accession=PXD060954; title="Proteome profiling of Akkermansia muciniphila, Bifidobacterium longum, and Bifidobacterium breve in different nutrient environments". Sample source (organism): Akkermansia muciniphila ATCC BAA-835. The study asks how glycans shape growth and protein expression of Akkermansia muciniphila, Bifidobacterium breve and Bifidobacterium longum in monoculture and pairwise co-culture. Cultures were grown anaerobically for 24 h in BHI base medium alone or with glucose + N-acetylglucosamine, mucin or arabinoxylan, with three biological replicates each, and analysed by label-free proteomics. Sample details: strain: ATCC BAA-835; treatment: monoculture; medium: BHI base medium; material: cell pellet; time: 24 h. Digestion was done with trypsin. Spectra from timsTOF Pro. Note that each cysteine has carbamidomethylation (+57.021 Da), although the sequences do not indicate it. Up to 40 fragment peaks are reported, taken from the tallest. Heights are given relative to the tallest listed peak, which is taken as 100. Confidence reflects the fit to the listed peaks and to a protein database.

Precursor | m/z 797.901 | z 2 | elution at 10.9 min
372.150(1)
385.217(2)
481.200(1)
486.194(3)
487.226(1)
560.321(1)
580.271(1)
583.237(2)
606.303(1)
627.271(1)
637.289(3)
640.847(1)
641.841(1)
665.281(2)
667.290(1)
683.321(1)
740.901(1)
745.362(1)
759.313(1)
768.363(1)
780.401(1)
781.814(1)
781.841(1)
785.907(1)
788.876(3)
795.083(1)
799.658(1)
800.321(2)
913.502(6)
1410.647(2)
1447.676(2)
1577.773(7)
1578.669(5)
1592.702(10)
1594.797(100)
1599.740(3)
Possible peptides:
* DAQGNPVPPLSDKEK, probability 0.90
Mods: none; Bond coverage: 6 of 14; From protein: Uncharacterized protein (Amuc_1530, B2ULG4); Position in protein: 178-192; Neutral mass: 1593.787 Da; Stretches of unproven order: D1-Q3, P8-L10, S11-K15
Assigned peaks:
606.30 y5
913.50 y8
640.85 y12++
372.15 b4
486.19 b5
583.24 b6
665.28 b7-NH3
1594.80 precursor